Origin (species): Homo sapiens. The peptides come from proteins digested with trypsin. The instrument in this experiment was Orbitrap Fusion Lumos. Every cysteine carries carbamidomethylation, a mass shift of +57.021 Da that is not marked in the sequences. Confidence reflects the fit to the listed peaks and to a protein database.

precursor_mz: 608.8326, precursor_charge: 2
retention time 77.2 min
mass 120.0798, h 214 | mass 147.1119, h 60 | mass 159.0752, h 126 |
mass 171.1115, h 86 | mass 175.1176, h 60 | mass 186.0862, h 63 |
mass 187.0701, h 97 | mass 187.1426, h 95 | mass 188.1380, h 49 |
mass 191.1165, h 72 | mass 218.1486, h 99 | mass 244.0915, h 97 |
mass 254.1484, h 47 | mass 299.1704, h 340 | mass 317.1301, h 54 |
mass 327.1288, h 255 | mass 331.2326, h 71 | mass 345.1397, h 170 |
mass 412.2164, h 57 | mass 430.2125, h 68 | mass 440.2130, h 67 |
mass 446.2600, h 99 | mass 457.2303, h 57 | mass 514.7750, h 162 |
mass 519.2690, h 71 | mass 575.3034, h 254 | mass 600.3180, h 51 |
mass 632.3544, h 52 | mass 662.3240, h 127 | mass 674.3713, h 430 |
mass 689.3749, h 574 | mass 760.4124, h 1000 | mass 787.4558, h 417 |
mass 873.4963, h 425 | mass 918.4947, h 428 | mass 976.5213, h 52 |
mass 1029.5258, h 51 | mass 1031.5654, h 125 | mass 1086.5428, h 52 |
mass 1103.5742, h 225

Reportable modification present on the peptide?
None.

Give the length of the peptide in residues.
Residues: 11.

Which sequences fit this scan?
LGQMLVEDIAK - very strong, 99%

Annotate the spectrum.
y6 (674.3713); y8 (918.4947); y7 (787.4558); b3 (299.1704); y5 (575.3034); y10 (1103.5742); y9-H2O++ (514.7750); y4 (446.2600); y2 (218.1486); b2 (171.1115); y3 (331.2326); b4 (430.2125); GQ internal (186.0862); y1 (147.1119); LVED internal (457.2303); y10-NH3 (1086.5428); p-NH3++ (600.3180); y9-NH3 (1029.5258)

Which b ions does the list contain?
b2, b3 and b4.

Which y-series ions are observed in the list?
y1, y2, y3, y4, y5, y6, y7, y8 and y10.

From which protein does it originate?
Glutathione hydrolase 5 proenzyme (GGT5, P36269), residues 240 to 250.

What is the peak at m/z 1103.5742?
m/z 1103.5742 corresponds to y10, i.e. the last 10 residues (GQMLVEDIAK), charge 1+.